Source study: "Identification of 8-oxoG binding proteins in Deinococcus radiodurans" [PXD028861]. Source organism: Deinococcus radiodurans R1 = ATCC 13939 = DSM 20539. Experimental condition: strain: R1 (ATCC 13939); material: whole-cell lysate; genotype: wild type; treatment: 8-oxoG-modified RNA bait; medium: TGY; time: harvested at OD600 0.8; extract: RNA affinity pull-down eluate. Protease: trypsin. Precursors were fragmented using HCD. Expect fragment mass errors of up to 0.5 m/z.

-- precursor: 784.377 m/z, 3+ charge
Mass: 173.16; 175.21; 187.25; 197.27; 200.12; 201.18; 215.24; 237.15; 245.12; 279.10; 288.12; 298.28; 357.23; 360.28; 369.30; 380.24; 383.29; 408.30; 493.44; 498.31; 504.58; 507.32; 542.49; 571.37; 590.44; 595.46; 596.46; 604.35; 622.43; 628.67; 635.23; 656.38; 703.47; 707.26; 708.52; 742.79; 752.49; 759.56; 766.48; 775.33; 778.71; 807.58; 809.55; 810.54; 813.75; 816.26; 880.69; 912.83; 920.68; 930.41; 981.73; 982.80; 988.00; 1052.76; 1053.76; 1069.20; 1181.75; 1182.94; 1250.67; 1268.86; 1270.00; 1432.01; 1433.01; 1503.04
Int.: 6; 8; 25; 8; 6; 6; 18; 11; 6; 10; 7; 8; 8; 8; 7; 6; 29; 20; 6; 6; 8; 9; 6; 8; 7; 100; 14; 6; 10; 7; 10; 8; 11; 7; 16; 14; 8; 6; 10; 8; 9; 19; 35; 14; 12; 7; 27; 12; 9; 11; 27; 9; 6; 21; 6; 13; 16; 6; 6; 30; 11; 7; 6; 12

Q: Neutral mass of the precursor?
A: The m/z less the proton mass (1.00728), all multiplied by 3, is 2350.109 Da.

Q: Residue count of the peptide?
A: 21 residues.

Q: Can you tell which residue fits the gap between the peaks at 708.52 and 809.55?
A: Taking the difference yields 101.03, in agreement with threonine (T), residue mass 101.05.

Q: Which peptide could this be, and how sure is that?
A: LTYDEVQAYSEATATLPDHAR
Confidence: 99%
Competing matches: none close

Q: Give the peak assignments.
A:
m/z 175.21: y1+
m/z 383.29: y3+
m/z 498.31: y4+
m/z 595.46: y5+
m/z 298.28: y5++
m/z 708.52: y6+
m/z 809.55: y7+
m/z 880.69: y8+
m/z 981.73: y9+
m/z 1052.76: y10+
m/z 1181.75: y11+
m/z 1268.86: y12+
m/z 635.23: y12++
m/z 1432.01: y13+
m/z 1503.04: y14+
m/z 816.26: y15++
m/z 930.41: y17++
m/z 1069.20: y19++
m/z 215.24: b2+
m/z 493.44: b4+
m/z 622.43: b5+
m/z 920.68: b8+
m/z 1250.67: y12-H2O+
m/z 197.27: b2-H2O+
m/z 360.28: b3-H2O+
m/z 604.35: b5-H2O+
m/z 703.47: b6-H2O+
m/z 813.75: b15-H2O++
m/z 187.25: a2+
m/z 778.71: parent-H2O+++
m/z 596.46: y5+ isotope
m/z 810.54: y7+ isotope
m/z 982.80: y9+ isotope
m/z 1182.94: y11+ isotope
m/z 1270.00: y12+ isotope
m/z 1433.01: y13+ isotope

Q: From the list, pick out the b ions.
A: b2, b4, b5 and b8.

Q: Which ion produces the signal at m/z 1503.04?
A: You are looking at y14+ at m/z 1503.04, which corresponds to the last 14 residues (AYSEATATLPDHAR), charge 1+.

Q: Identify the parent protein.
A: Ribonuclease R (rnr, Q9RXG0), residues 377 to 397.